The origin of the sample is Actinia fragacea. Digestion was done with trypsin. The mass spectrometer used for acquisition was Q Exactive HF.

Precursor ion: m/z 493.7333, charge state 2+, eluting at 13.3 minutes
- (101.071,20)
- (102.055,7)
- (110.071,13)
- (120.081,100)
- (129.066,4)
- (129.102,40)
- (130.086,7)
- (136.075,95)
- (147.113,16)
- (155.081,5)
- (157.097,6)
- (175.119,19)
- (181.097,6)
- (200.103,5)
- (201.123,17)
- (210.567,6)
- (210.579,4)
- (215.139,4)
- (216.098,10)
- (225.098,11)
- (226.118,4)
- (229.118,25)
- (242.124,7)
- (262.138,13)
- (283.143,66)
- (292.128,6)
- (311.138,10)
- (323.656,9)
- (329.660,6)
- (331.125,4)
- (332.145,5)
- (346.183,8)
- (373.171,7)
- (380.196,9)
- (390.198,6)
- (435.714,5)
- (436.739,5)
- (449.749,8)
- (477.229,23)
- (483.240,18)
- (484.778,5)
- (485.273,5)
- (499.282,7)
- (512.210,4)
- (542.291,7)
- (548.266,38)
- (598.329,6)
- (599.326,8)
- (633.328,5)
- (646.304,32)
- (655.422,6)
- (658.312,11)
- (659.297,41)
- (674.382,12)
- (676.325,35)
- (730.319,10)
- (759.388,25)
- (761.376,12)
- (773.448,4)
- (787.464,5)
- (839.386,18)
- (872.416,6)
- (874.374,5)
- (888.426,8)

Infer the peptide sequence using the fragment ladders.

Precursor m/z 493.7333 at 2+ works out to 985.452 Da neutral mass.

Series: y; read from: C-terminus; start: water plus a proton (19.018):
y1 147.113: +128.095 = K
y2 262.138: +115.025 = D
y3 390.198: +128.060 = Q
y4 477.229: +87.031 = S
y5 548.266: +71.037 = A
y6 676.325: +128.059 = Q
y7 839.386: +163.061 = Y
End of the y ladder to MH+: 147.07 = F

Matched peptide: FYQASQDK. Calculated mass: 985.451 Da.

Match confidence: very strong, 99%
Peak assignments: 147.113: y1, 262.138: y2, 390.198: y3, 477.229: y4, 548.266: y5, 676.325: y6, 839.386: y7, 311.138: b2, 129.102: y1-18, 130.086: y1-17, 373.171: y3-17, 658.312: y6-18, 659.297: y6-17, 329.660: y6-18(2+), 283.143: a2, 200.103: QA internal, 216.098: SQ internal, 292.128: YQ internal, 331.125: SQD internal, 101.071: imm(Q), 120.081: imm(F), 136.075: imm(Y)